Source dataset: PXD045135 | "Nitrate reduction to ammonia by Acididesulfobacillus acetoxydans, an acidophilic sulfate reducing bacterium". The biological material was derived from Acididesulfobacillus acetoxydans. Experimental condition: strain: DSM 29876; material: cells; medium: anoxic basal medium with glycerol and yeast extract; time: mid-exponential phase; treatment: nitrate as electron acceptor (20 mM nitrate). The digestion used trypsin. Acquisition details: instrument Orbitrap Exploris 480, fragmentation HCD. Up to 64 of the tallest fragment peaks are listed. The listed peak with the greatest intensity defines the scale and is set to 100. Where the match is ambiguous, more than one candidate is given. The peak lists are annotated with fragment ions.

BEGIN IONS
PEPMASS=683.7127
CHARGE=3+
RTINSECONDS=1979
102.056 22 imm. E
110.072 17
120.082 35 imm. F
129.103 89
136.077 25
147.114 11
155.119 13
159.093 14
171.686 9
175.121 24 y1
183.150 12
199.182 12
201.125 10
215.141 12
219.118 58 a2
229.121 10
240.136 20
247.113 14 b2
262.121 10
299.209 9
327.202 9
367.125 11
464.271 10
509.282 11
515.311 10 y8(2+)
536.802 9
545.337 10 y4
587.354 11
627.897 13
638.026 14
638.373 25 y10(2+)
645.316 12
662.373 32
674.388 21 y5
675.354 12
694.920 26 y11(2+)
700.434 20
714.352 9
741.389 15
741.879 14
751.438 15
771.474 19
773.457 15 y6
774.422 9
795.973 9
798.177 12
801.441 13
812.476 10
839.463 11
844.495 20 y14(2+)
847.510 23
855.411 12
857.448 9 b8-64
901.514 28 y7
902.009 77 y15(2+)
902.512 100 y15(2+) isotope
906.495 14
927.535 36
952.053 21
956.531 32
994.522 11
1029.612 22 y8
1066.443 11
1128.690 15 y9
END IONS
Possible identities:
* M(ox)VDADILFVKQVEEKIR, probability 0.99
Modified residues: oxidation on M1; Monoisotopic mass: 2048.0976 Da; Precursor error: +9.1 ppm; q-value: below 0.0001; Protein: MarR-type HTH domain protein (DEACI_0139, A0A8S0VVH8); Location: 1-17; Precursor neutral mass: 2048.116 Da; Order taken from the database: M1-V2, A4-I6, E14-I16